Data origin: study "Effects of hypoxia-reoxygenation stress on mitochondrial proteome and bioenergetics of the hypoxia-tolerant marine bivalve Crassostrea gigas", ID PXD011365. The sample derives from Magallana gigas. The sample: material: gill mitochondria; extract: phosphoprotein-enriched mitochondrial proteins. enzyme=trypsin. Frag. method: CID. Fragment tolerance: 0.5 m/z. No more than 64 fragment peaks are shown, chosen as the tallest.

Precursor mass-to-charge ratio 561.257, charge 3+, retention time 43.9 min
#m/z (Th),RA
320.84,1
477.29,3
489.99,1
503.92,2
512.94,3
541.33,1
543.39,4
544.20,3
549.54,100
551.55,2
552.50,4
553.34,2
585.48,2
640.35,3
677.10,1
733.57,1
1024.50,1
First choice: ESLDRPDAGTYQC(pam)R
Assignment confidence: low
Peak identities: 477.29 is y3, 640.35 is y4